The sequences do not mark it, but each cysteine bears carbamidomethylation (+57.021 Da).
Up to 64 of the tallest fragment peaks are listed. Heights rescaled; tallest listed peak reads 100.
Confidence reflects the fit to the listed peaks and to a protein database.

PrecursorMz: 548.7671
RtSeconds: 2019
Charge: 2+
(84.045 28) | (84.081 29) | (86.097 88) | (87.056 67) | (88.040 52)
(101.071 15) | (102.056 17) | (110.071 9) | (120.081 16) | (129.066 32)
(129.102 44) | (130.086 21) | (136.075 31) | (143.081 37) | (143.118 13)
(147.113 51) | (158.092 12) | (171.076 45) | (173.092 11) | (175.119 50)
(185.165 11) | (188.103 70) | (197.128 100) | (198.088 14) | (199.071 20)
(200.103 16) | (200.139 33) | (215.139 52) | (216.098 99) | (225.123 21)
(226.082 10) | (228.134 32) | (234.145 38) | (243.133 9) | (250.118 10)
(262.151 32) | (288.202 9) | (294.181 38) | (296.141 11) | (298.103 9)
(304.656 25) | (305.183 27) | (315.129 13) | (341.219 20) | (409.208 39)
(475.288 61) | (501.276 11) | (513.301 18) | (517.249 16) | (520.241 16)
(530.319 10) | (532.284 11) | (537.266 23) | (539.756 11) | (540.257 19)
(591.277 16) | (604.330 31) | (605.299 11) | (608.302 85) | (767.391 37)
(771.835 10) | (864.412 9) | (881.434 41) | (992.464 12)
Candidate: NTNYEGLASK (almost certain, 99%)
Formula: C46H73N13O18
Neutral mass: 1095.520 Da
Interpreted peaks:
ion	m/z
E-H2O immonium	84.045
K-NH3 immonium	84.081
L/I immonium	86.097
a1	87.056
E immonium	102.056
y1-H2O	129.102
y1-NH3	130.086
Y immonium	136.075
y1	147.113
a2	188.103
b2-H2O	198.088
b2-NH3	199.071
b2	216.098
y2	234.145
y3	305.183
y5	475.288
p-H2O^2+	539.756
p-NH3^2+	540.257
y6	604.330
y7	767.391
y8-NH3	864.412
y8	881.434

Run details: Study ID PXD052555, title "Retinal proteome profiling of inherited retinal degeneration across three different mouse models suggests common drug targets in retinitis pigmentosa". The origin of the sample is Mus musculus. Proteolysis: trypsin. Setup: Q Exactive, HCD.